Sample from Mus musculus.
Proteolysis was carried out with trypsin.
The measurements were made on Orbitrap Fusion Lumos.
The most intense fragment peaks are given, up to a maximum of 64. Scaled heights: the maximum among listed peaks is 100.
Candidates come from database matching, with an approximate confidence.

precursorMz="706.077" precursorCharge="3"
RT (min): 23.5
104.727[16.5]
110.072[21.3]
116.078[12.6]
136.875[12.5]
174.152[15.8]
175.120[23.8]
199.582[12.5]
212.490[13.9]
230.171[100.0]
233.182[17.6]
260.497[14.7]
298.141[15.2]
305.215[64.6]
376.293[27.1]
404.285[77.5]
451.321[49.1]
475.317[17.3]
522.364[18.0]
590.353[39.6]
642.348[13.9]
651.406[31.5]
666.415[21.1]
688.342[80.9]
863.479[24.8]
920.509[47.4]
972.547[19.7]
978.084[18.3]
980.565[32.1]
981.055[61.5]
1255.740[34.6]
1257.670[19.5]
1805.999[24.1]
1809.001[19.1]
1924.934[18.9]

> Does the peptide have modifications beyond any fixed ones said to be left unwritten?
Yes: a TMTpro tag on the N-terminus, a TMTpro tag on K6 and a TMTpro tag on K12.

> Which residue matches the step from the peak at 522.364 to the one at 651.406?
Difference 129.042, in line with glutamate (E) (residue mass 129.043).

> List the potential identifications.
* (+304.21)-VADSSK(+304.21)GPDEAK(+304.21) | 99%

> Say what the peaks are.
305.215 cleaved tag | 376.293 a1+ | 404.285 b1+ | 451.321 y1+ | 475.317 b2+ | 522.364 y2+ | 590.353 b3+ | 651.406 y3+ | 863.479 y5+ | 920.509 y6+

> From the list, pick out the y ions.
y1, y2, y3, y5 and y6.

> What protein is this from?
Heterogeneous nuclear ribonucleoprotein Q (Syncrip, Q7TMK9), residues 112 to 123.

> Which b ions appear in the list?
b1, b2 and b3.

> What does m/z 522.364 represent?
m/z 522.364: y2+, the last 2 residues (AK), charge 1+.